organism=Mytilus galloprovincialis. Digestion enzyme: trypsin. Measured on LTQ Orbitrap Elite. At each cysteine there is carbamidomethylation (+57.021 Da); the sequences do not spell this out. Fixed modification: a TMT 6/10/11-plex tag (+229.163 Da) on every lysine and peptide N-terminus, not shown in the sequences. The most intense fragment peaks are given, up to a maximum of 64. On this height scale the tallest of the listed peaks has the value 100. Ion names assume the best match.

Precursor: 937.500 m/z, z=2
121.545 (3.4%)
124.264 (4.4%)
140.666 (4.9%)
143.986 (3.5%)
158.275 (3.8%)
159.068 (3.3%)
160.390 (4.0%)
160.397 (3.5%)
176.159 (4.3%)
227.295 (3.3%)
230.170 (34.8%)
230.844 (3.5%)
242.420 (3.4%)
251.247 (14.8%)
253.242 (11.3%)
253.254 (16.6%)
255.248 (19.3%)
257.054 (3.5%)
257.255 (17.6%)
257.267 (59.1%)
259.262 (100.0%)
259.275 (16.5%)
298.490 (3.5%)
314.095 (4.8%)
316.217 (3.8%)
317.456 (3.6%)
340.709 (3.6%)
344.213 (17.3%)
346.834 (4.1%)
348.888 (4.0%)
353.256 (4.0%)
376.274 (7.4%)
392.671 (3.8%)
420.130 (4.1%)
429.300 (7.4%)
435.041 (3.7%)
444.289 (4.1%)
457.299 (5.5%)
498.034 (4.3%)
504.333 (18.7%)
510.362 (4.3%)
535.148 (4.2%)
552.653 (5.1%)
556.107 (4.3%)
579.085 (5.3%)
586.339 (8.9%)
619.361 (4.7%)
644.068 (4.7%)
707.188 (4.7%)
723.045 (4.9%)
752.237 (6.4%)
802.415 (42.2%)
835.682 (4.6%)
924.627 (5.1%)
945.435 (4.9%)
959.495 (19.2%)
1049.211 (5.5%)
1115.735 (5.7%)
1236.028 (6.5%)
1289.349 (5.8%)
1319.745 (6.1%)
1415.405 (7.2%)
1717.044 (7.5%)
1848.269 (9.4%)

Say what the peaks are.
* 802.42 = b5+
* 230.17 = intact tag
* 959.50 = y6+
* 504.33 = y2+
* 344.21 = b1+
* 586.34 = b3+
* 429.30 = a2+
* 376.27 = y1+
* 457.30 = b2+
* 619.36 = y3+
* 316.22 = a1+

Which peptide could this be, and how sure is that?
NIETDIPNEDQK, 99%

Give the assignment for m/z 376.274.
m/z 376.274 is labelled y1+, which refers to the last residue (K), charge 1+.

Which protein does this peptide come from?
Vitellogenin (MGAL_10B083961, A0A8B6F3S5), residues 195 to 206 (not unique: other genes encoding it, 1).

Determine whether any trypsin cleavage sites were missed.
There are none.

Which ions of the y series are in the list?
y1, y2, y3 and y6.